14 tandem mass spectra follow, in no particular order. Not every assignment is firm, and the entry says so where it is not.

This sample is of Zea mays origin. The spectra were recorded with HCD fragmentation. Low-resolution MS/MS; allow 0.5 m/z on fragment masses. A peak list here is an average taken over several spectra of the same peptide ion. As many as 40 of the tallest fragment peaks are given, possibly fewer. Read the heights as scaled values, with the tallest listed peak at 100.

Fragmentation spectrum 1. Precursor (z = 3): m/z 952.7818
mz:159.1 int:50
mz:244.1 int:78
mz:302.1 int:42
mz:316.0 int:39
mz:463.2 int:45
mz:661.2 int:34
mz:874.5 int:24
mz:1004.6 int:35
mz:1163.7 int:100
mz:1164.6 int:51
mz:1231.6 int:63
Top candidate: VDDAEFEEN[+0.9840]EVYAIDIVTSTGEGKPK (0.60)
Peak assignments: y2+ 244.1; a3+ 302.1; y12+ 1231.6

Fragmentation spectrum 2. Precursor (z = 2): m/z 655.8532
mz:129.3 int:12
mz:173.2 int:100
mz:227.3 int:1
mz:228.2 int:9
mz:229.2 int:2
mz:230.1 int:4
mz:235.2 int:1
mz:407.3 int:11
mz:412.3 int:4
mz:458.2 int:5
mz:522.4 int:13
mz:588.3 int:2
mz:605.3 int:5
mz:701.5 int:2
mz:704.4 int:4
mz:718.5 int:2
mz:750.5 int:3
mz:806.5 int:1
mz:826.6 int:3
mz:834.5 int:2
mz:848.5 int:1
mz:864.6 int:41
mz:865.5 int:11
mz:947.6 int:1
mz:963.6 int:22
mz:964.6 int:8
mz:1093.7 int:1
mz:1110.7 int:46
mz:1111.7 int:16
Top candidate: TVFVDNIDFLK (0.99)
Calculated mass: 1309.6918 Da | Cleavages seen: 6 of 10
Peak assignments: y1-H2O+ 129.3; a2+ 173.2; y3+ 407.3; y4+ 522.4; y10++ 605.3; y7+ 864.6; y7+ M+1 865.5; y8+ 963.6; y8+ M+1 964.6; y9-NH3+ 1093.7; y9+ 1110.7; y9+ M+1 1111.7

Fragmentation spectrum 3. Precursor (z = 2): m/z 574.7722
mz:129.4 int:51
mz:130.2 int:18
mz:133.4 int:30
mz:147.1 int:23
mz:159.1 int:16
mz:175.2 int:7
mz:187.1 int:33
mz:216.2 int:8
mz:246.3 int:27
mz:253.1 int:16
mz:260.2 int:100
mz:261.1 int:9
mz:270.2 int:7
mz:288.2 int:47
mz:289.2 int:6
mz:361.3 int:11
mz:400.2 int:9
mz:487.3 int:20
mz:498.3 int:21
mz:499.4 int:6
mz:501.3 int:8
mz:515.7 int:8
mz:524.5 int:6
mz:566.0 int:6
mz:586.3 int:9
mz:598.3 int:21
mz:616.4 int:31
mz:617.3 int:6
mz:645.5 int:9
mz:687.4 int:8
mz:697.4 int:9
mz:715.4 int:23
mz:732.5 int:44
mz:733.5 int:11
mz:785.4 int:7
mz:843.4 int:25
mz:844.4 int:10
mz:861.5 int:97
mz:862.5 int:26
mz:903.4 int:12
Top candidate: TWESFHDVK (0.99)
Calculated mass: 1147.5298 Da | Cleavages seen: 8 of 8
Peak assignments: y1-NH3+ 130.2; y1+ 147.1; immonium W 159.1; y2+ 246.3; a2+ 260.2; b2-H2O+ 270.2; b2+ 288.2; y3+ 361.3; b3-NH3+ 400.2; y4+ 498.3; y4+ M+1 499.4; y8++ 524.5; p-H2O++ 566.0; y5+ 645.5; y6-NH3+ 715.4; y6+ 732.5; y6+ M+1 733.5; y7-H2O+ 843.4; y7+ 861.5; y7+ M+1 862.5; b7+ 903.4

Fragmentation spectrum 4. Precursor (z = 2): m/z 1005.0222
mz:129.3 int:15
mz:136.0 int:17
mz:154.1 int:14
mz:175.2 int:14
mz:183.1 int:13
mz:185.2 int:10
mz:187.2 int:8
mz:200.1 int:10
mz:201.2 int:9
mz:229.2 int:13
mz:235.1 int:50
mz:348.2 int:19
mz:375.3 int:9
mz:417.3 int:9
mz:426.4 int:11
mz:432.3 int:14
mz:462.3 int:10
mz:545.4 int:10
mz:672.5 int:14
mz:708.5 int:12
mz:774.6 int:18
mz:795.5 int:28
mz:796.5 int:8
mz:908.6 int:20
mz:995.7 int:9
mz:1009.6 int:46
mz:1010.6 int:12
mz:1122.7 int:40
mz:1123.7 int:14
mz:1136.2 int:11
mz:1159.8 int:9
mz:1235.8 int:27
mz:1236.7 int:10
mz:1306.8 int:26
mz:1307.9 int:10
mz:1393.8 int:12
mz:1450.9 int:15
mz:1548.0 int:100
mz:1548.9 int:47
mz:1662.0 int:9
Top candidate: SM[+15.9949]LNPGSALLTLSYLGAER (0.99)
Calculated mass: 2008.0299 Da | Cleavages seen: 16 of 18
Peak assignments: immonium Y 136.0; y1+ 175.2; b2+ 235.1; b3+ 348.2; y3+ 375.3; y4+ 432.3; b4+ 462.3; y5+ 545.4; y6+ 708.5; y15++ or b8+ 774.6; y7+ 795.5; y7+ M+1 796.5; y8+ 908.6; y9+ 1009.6; y9+ M+1 1010.6; y10+ 1122.7; y10+ M+1 1123.7; y11+ 1235.8; y11+ M+1 1236.7; y12+ 1306.8; y12+ M+1 1307.9; y13+ 1393.8; y14+ 1450.9; y15+ 1548.0; y15+ M+1 1548.9; y16+ 1662.0

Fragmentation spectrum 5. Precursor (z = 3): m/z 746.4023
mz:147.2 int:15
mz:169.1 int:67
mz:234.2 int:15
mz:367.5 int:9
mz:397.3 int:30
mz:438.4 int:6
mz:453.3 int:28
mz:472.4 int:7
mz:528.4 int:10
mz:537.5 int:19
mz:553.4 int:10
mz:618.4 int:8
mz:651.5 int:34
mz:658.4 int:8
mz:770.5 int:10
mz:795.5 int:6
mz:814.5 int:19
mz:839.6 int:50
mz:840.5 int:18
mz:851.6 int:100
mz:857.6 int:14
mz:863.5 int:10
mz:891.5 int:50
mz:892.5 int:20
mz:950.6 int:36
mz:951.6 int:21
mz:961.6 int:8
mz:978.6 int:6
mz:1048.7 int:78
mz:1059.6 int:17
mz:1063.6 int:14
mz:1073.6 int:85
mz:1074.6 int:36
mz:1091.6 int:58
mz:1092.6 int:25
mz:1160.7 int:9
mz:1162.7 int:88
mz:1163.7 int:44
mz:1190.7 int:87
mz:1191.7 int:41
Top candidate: SFGSNRIEISVPVGAQVVYSK (0.90)
Calculated mass: 2236.1852 Da | Cleavages seen: 8 of 20
Peak assignments: y1+ 147.2; y2+ 234.2; y3+ 397.3; b10-H2O++ 537.5; y8+ 851.6; a8+ 863.5; b8+ 891.5; b8+ M+1 892.5; y9+ 950.6; y9+ M+1 951.6; a10+ 1063.6; b10-H2O+ 1073.6; b10-H2O+ M+1 1074.6; b10+ 1091.6; b10+ M+1 1092.6; b11+ 1190.7; b11+ M+1 1191.7

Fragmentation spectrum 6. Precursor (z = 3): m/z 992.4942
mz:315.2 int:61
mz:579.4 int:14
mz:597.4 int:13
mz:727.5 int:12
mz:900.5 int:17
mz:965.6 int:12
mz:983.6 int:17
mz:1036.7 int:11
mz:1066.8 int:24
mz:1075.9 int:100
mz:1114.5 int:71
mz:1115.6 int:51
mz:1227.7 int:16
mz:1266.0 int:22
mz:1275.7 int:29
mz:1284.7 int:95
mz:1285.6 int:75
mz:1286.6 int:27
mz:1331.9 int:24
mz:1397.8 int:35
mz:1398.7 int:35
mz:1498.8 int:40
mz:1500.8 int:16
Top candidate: SLNLADLVWLSGAHTIGISQC[+57.0215]NSFSER (0.90)
Calculated mass: 2974.4607 Da | Cleavages seen: 8 of 26
Peak assignments: b3+ 315.2; b6-NH3+ 597.4; b7+ 727.5; y19-H2O++ 1066.8; y19++ 1075.9; y9+ 1114.5; y9+ M+1 1115.6; y10+ 1227.7; y23-H2O++ or y23-NH3++ 1266.0; y11+ 1284.7; y11+ M+1 1285.6; y12+ 1397.8; y12+ M+1 1398.7; y13+ 1498.8

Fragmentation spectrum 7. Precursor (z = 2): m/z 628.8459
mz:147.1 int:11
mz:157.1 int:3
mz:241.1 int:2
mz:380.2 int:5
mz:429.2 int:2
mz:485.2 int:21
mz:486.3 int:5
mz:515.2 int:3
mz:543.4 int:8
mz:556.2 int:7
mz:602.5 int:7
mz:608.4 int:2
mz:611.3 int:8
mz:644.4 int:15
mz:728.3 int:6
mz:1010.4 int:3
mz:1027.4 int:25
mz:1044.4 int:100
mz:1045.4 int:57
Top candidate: VIGNTETGPAAVK (0.90)
Calculated mass: 1255.6772 Da | Cleavages seen: 2 of 12
Peak assignments: y1+ 147.1; b5+ or y5+ 485.2; y11-NH3+ 1027.4; y11+ 1044.4; y11+ M+1 1045.4

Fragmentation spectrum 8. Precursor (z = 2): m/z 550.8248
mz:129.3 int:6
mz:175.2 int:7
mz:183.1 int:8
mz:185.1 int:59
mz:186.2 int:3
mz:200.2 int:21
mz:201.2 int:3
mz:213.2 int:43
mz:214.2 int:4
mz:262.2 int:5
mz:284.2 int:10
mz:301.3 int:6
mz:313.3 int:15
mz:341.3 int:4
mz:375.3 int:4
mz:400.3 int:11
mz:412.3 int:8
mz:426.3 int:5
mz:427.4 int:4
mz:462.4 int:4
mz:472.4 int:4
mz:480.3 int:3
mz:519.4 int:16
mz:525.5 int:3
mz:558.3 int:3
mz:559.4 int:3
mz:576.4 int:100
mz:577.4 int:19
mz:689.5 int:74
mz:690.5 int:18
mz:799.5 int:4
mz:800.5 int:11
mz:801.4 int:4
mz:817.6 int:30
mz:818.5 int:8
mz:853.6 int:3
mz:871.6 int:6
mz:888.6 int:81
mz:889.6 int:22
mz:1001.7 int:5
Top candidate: VLAQLGGSISR (0.99)
Calculated mass: 1099.6350 Da | Cleavages seen: 10 of 10
Peak assignments: y1+ 175.2; a2+ 185.1; b2+ 213.2; y2+ 262.2; b3+ 284.2; y3+ 375.3; y8-H2O++ 400.3; b4+ 412.3; y4+ 462.4; y5+ 519.4; b5+ 525.5; y6-H2O+ 558.3; y6+ 576.4; y6+ M+1 577.4; y7+ 689.5; y7+ M+1 690.5; y8-H2O+ 799.5; y8-NH3+ 800.5; y8-NH3+ M+1 801.4; y8+ 817.6; y8+ M+1 818.5; y9-NH3+ 871.6; y9+ 888.6; y9+ M+1 889.6; y10+ 1001.7

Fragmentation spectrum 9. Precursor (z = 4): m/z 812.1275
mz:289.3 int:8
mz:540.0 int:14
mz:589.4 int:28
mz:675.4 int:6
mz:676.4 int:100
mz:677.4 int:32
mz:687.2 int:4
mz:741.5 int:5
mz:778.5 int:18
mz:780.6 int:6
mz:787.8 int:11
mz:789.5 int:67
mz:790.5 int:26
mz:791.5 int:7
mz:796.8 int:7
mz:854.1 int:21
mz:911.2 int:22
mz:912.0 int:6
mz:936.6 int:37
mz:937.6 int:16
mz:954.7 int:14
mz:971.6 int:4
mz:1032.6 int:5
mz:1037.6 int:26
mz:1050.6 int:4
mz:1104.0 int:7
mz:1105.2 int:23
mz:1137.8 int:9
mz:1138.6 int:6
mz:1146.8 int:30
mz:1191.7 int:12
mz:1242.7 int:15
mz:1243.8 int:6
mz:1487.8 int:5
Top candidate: VFAHAHDYHINSISNNSDGETFISADDLR (0.90)
Calculated mass: 3244.4810 Da | Cleavages seen: 13 of 28
Peak assignments: b9++ 540.0; y5+ 589.4; b18+++ 675.4; y6+ 676.4; y6+ M+1 677.4; b7+ 778.5; y7+ 789.5; y7+ M+1 790.5; b14++ 796.8; b15++ 854.1; b16++ 911.2; y8+ 936.6; y8+ M+1 937.6; b17++ 954.7; y9+ 1037.6; a9+ 1050.6; b20++ 1105.2; b21-H2O++ 1146.8; b10+ 1191.7; b13-H2O+ 1487.8

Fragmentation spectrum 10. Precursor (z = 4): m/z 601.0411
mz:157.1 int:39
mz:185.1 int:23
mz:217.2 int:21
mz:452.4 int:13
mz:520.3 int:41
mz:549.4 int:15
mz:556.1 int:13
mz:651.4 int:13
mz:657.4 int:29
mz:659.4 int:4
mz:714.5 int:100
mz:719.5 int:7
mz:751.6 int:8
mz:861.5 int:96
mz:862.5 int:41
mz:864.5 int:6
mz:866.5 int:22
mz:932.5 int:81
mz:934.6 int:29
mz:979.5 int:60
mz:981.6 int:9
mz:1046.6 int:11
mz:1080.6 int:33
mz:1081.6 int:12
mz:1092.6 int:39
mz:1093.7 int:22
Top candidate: VMLANLHGEEDIFAFGHDVMR (0.90)
Calculated mass: 2400.1355 Da | Cleavages seen: 5 of 20
Peak assignments: y4+ 520.3; y5+ 657.4; y6+ 714.5; a7+ 751.6; y7+ 861.5; y7+ M+1 862.5; y8+ 932.5

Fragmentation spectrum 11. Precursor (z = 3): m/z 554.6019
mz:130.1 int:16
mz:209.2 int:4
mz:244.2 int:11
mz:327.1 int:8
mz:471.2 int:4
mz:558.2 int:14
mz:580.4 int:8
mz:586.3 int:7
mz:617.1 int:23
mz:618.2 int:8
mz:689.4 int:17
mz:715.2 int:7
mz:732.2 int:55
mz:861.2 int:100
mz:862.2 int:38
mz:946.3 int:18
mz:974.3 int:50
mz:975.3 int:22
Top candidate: RGQC[+57.0215]DDELINVTNK (0.90)
Calculated mass: 1660.7839 Da | Cleavages seen: 4 of 13
Peak assignments: y1-NH3+ 130.1; y2-NH3+ 244.2; y5-NH3+ 558.2; b5+ 617.1; b5+ M+1 618.2; b6-NH3+ 715.2; b6+ 732.2; b7+ 861.2; b7+ M+1 862.2; a8+ 946.3; b8+ 974.3; b8+ M+1 975.3

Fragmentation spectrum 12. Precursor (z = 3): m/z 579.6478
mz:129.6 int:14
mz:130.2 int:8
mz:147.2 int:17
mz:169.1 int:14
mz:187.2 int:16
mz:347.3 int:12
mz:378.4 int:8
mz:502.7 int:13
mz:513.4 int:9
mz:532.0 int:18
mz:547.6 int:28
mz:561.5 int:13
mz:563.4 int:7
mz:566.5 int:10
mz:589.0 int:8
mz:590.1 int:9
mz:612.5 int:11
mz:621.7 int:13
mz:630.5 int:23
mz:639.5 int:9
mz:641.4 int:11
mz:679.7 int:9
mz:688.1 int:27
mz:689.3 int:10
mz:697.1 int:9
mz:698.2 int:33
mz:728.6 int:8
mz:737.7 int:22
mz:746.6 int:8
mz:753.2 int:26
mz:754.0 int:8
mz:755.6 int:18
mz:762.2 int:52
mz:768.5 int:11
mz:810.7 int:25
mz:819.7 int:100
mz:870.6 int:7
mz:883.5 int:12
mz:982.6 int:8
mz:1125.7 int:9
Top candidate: VDQLRPGTN[+0.9840]GHTLTVK (0.99)
Calculated mass: 1735.9217 Da | Cleavages seen: 12 of 15
Peak assignments: y1-NH3+ 130.2; y1+ 147.2; a2+ 187.2; y3+ 347.3; y7++ 378.4; y5+ 561.5; y11++ 563.4; b11++ 589.0; b5+ 612.5; b12-H2O++ 630.5; b12++ 639.5; y12++ 641.4; y13++ 698.2; b14-H2O++ 737.7; b14++ 746.6; y7+ 755.6; y14++ 762.2; y15-H2O++ 810.7; y15++ 819.7; y8+ 870.6; b9+ 982.6; y11+ 1125.7

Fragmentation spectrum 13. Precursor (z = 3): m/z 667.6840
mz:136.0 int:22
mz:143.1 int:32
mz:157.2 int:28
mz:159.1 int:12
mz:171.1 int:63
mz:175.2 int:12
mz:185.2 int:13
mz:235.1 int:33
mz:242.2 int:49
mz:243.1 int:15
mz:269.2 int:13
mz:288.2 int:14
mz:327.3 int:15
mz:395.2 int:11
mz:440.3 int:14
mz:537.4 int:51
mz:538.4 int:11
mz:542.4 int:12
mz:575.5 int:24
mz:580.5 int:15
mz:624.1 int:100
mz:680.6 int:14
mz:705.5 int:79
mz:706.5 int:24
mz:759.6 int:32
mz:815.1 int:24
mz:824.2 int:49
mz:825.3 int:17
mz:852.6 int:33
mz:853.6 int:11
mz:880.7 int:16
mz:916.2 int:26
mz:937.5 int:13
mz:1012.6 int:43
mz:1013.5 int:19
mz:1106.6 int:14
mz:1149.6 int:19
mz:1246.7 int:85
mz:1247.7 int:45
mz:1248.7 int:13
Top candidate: VAAIESALPHC[+57.0215]FPAPPPAR (0.99)
Calculated mass: 2000.0302 Da | Cleavages seen: 11 of 18
Peak assignments: a2+ 143.1; y1-H2O+ 157.2; b2+ 171.1; y1+ 175.2; b3+ 242.2; y5++ 269.2; a4+ 327.3; y4+ 440.3; y5+ 537.4; y5+ M+1 538.4; y10++ or b11++ 575.5; y11++ 624.1; y12++ 680.6; y7+ 705.5; y7+ M+1 706.5; y14++ 759.6; y15-H2O++ 815.1; y15++ 824.2; y8+ or b9+ 852.6; y16++ 880.7; y17++ 916.2; y9+ 1012.6; y9+ M+1 1013.5; y10+ or b11+ 1149.6; y11+ 1246.7; y11+ M+1 1247.7

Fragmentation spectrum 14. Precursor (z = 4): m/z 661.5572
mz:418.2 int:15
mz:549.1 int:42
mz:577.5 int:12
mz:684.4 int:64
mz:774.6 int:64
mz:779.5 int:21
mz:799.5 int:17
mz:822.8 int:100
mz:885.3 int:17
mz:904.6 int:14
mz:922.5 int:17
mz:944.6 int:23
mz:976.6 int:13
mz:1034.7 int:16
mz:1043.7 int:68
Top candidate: TVLPFPTENPSSSYNSTHHENER (0.90)
Calculated mass: 2642.1997 Da | Cleavages seen: 8 of 22
Peak assignments: y3+ 418.2; y14+++ or b10++ 549.1; y5+ 684.4; y13++ 774.6; y14++ 822.8; b8+ 885.3; y7-H2O+ 904.6; y7+ 922.5; y16++ 944.6; y18-H2O++ 1034.7; y18++ 1043.7